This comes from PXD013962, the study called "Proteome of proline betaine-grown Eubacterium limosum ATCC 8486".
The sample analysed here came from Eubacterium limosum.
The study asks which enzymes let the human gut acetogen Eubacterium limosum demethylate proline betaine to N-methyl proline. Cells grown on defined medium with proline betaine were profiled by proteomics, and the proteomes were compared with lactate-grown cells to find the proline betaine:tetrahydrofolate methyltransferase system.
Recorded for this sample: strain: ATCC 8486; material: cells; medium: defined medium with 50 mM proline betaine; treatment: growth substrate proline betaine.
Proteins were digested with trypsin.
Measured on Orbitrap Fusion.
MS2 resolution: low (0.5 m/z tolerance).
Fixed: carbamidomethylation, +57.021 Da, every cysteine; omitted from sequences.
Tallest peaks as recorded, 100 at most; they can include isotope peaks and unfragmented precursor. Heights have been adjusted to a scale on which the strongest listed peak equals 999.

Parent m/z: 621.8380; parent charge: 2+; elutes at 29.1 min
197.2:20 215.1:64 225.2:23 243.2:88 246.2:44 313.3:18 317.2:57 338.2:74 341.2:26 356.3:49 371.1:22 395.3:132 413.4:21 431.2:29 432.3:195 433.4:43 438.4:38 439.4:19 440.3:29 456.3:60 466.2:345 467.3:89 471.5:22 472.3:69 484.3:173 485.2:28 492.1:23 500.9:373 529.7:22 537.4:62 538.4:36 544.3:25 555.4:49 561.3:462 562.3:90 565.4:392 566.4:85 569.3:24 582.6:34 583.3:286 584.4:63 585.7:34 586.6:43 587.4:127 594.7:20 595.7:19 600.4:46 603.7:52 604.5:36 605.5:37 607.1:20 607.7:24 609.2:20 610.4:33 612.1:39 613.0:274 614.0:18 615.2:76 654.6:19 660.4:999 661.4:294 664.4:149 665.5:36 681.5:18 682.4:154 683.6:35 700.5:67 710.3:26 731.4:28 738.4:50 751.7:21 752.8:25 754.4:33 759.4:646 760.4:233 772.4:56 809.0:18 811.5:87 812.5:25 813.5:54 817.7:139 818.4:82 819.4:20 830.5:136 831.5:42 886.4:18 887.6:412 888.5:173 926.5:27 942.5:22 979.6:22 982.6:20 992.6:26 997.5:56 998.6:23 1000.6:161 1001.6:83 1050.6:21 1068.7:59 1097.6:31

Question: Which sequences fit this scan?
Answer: ELLGAVVEDAAR
Reliability: confident, 99%

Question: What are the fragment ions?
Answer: 215.1 a2, 225.2 b2-H2O, 243.2 b2, 246.2 y2, 317.2 y3, 338.2 b3-H2O, 356.3 b3, 395.3 b4-H2O, 413.4 b4, 432.3 y4, 433.4 y4 isotope, 456.3 a5, 466.2 b5-H2O, 467.3 b5-H2O isotope, 484.3 b5, 485.2 b5 isotope, 500.9 y10²⁺, 544.3 y5-NH3, 555.4 a6, 561.3 y5, 562.3 y5 isotope, 565.4 b6-H2O, 566.4 b6-H2O isotope, 583.3 b6, 584.4 b6 isotope, 613.0 parent-H2O²⁺, 660.4 y6, 661.4 y6 isotope, 664.4 b7-H2O, 665.5 b7-H2O isotope, 682.4 b7, 683.6 b7 isotope, 759.4 y7, 760.4 y7 isotope, 811.5 b8, 830.5 y8, 831.5 y8 isotope, 887.6 y9, 888.5 y9 isotope, 926.5 b9, 979.6 b10-H2O, 982.6 y10-H2O, 997.5 b10, 998.6 b10 isotope, 1000.6 y10, 1001.6 y10 isotope, 1050.6 b11-H2O, 1068.7 b11

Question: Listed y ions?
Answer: y2, y3, y4, y5, y6, y7, y8, y9 and y10.

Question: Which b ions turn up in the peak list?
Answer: b2, b3, b4, b5, b6, b7, b8, b9, b10 and b11.